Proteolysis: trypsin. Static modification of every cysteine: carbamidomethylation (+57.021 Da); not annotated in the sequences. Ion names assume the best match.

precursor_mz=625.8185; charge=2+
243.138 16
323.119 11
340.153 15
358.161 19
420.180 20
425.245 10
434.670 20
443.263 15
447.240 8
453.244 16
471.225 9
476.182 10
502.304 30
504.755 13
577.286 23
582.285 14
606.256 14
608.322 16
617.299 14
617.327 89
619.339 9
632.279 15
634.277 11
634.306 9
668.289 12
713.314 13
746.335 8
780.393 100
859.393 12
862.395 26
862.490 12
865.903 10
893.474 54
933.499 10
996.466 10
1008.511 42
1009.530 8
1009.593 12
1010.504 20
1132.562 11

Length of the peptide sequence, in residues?
A total of 10 residues.

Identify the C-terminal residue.
Lysine, written K.

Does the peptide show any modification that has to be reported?
No, none to report.

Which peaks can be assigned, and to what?
ion	m/z
b2	243.138
b3-H2O	340.153
b3	358.161
y7(2+)	447.240
DNQI internal	471.225
y4	502.304
y8(2+)	504.755
precursor-NH3(2+)	617.299
y5	617.327
b5	634.306
y6	780.393
y7	893.474
y8	1008.511

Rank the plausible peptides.
ELDLYDNQIK
Probability: 0.99

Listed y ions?
y4, y5, y6, y7 and y8.

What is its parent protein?
Protein phosphatase 1 regulatory subunit 7 (PPP1R7, Q15435), residues 124 to 133.

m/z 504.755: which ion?
m/z 504.755 is identified as y8(2+), representing the last 8 residues (DLYDNQIK), charge 2+.

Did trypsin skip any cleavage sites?
Missed sites: 0.